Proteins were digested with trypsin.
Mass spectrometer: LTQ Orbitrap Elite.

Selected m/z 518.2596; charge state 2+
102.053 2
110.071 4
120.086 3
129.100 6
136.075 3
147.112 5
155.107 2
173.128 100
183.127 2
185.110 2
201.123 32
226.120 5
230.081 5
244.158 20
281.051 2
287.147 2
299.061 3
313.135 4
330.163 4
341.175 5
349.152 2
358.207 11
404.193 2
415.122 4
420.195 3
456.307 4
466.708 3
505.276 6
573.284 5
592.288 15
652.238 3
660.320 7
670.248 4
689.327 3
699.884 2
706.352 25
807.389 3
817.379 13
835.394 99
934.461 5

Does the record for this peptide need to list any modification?
None to report.

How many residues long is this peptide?
Length: 9 residues.

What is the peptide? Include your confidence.
1) TVENSFNPK: confident

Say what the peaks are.
147.112 [y1], 173.128 [a2], 201.123 [b2], 330.163 [b3], 349.152 [int(NSF)], 358.207 [y3], 505.276 [y4], 689.327 [y6-NH3], 706.352 [y6], 817.379 [y7-H2O], 835.394 [y7], 934.461 [y8]

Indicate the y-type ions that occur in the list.
y1, y3, y4, y6, y7 and y8.

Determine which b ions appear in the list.
b2 and b3.

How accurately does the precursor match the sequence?
m/z (calc) = 518.2589; error = +1.3 ppm.